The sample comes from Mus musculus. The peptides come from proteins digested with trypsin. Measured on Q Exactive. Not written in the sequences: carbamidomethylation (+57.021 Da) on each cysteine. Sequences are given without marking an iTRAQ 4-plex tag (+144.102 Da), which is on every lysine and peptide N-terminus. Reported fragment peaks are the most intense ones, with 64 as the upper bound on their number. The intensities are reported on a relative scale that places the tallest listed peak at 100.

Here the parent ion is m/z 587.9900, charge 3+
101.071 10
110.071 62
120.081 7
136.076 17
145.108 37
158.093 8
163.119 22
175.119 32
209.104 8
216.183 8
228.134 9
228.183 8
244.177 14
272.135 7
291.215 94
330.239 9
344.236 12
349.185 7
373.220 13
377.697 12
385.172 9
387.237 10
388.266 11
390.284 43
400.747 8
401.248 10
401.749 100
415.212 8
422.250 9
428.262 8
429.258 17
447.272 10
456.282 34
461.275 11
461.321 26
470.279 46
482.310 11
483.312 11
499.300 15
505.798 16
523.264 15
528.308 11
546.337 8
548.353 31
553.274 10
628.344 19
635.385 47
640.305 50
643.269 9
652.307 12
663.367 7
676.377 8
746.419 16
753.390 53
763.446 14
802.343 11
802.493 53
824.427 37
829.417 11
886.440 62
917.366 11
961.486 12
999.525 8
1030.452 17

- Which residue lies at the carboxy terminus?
  That is lysine (K).

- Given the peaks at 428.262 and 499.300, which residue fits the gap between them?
  The match is alanine (A): gap 71.038, residue mass 71.037.

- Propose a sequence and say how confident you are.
  VPSAESGGGLQSSAVK
Confidence: 99%
Lower-ranked matches: none close

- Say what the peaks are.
  291.215: y1, 886.440: b9, 635.385: y5, 390.284: y2, 145.108: tag ion, 548.353: y4, 461.321: y3, 628.344: b5, 746.419: y6-NH3, 499.300: b4, 244.177: b1, 763.446: y6, 373.220: y6-H2O++, 829.417: b8, 101.071: immonium Q, 385.172: int. PSAE, 228.134: int. GGL, 999.525: b10, 428.262: b3, 216.183: a1

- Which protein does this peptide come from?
  MICOS complex subunit Mic25 (Chchd6, Q91VN4), residues 107 to 122.

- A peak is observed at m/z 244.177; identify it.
  The signal at m/z 244.177 corresponds to b1, namely the first residue (V), charge 1+.